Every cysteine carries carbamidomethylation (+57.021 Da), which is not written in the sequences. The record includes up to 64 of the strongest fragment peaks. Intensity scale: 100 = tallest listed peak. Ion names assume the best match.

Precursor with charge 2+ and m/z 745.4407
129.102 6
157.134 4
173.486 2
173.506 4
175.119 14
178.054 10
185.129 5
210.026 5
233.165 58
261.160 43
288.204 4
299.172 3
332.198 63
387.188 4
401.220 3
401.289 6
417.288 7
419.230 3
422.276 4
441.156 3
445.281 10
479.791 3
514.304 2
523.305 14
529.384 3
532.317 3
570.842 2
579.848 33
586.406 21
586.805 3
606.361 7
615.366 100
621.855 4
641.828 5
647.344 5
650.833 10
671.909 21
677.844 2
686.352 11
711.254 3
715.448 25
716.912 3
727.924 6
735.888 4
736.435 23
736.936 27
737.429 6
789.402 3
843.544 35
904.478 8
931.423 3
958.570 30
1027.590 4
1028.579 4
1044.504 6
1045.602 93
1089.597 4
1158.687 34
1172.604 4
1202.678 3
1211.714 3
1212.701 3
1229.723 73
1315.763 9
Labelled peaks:
- internal IA-CO, 157.134
- y1, 175.119
- internal IA, 185.129
- a2, 233.165
- b2, 261.160
- y2, 288.204
- b3, 332.198
- internal ALSD, 387.188
- y3, 401.289
- a4, 417.288
- y7(2+), 422.276
- b4, 445.281
- y8(2+), 479.791
- b5-H2O, 514.304
- y9(2+), 523.305
- y4, 529.384
- b5, 532.317
- y10-H2O(2+), 570.842
- y10(2+), 579.848
- y5, 586.406
- y11-H2O(2+), 606.361
- y11(2+), 615.366
- b6, 647.344
- y12(2+), 671.909
- y6, 715.448
- precursor-H2O(2+), 736.435
- precursor-NH3(2+), 736.936
- y7, 843.544
- b8, 904.478
- y8, 958.570
- y9-H2O, 1027.590
- y9-NH3, 1028.579
- y9, 1045.602
- b10, 1089.597
- y10, 1158.687
- b11, 1202.678
- y11-H2O, 1211.714
- y11-NH3, 1212.701
- y11, 1229.723
- b12, 1315.763
Likeliest peptide: FIALSDKEGKLLR (confidence 0.99)
Molecular formula: C68H116N18O19
Calculated monoisotopic mass: 1488.8664 Da
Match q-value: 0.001
Source protein: NAD-dependent protein deacetylase sirtuin-1 (SIRT1, Q96EB6)
Location: 329-341
Taxon: Homo sapiens

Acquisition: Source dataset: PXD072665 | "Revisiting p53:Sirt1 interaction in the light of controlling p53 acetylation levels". Sample: Homo sapiens. Recorded for this sample: material: recombinant acetylated p53 with Sirt1; genotype: p53 wild type (tetrameric), acetylated by p300; treatment: Sirt1 deacetylation with NAD+; time: 0 min after Sirt1 addition; extract: ArgC digest. Fragmentation method: HCD.